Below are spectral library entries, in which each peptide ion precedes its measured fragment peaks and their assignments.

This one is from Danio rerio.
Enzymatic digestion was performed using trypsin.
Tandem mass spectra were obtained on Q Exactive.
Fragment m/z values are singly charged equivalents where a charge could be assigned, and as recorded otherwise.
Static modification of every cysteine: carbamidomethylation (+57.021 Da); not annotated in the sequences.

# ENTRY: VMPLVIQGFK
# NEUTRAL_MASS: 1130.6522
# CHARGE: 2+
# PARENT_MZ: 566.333
n	Mass	int	ion
1	101.0713	32	imm Q
2	102.0556	19
3	104.0533	43	imm M
4	110.0715	38
5	110.0966	27
6	120.0809	213	imm F
7	129.1022	82	y1-H2O
8	130.0861	88	y1-NH3
9	136.0755	115
10	147.1129	95	y1
11	155.1178	464
12	159.0917	12
13	173.1288	24
14	175.1188	40
15	183.1492	408	int. PL-CO
16	185.1652	55	int. LV-CO
17	192.1005	11
18	201.1236	26
19	203.1211	513	a2
20	204.1219	15	a2 isotope
21	211.1438	318	int. PL
22	213.1597	48	int. LV
23	218.1499	18
24	225.1218	15
25	231.1165	72	b2
26	233.1647	30
27	234.1234	18
28	237.1228	104
29	242.1498	64	int. IQ
30	260.1964	23
31	283.1435	11
32	294.1809	25	y2
33	310.2126	168	int. PLV
34	333.1562	11	int. QGF
35	341.2193	24	int. VIQ
36	342.1861	19	int. MPL
37	351.2029	95	y3
38	381.2099	19
39	395.2985	12
40	423.2934	15	int. PLVI
41	440.3215	22
42	461.2489	12	y4-H2O
43	462.2363	27	y4-NH3
44	478.6007	12
45	479.2613	90	y4
46	493.7428	19
47	531.2852	18
48	551.3545	12	int. PLVIQ
49	592.3440	215	y5
50	595.2731	12
51	614.0167	12
52	659.3065	10
53	678.3546	21
54	691.4124	458	y6
55	708.3555	21
56	717.3942	28
57	791.4332	36
58	804.4962	249	y7
59	811.3759	12
60	872.4741	12
61	890.5042	37
62	891.4932	14
63	901.5500	999	y8
64	920.4675	18
Confidence in the match: secure, 99%